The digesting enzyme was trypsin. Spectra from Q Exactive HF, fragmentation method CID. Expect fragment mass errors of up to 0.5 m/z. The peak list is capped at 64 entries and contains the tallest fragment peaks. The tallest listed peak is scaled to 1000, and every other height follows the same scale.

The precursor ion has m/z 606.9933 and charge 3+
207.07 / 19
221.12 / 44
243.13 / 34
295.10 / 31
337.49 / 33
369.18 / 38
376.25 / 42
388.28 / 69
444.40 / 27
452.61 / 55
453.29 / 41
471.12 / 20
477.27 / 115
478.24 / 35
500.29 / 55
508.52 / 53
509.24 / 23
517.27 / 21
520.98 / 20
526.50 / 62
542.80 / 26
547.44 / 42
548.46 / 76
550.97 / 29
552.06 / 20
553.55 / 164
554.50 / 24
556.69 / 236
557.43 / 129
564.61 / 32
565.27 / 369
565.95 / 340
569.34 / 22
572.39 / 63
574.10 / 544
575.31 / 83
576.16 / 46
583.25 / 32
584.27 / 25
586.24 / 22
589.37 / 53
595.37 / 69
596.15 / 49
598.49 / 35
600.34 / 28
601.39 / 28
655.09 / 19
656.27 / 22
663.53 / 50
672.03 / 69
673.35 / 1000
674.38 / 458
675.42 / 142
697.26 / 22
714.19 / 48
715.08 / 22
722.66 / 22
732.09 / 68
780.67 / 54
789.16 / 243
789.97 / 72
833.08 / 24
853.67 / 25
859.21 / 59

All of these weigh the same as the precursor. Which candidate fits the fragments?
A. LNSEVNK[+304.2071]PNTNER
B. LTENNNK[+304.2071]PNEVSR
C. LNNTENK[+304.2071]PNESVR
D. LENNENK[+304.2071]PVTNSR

D, peptide LENNENK[+304.2071]PVTNSR. Match counts for b and y ions: 3 for A, 2 for B, 2 for C and 16 for D.

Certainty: confident, 99%
Fragment ions: 376.25 (y3 +NSR), 477.27 (y4 +T), 673.35 (y6 +PV), 553.55 (y7++ +K[+304.2071]), 789.16 (y11++), 243.13 (b2 +LE), 471.12 (b4 +NN), 600.34 (b5 +E), 574.10 (b7++ +NK[+304.2071]), 565.27 (b7-H2O++ or b7-NH3++), 478.24 (y4 isotope), 674.38 (y6 isotope)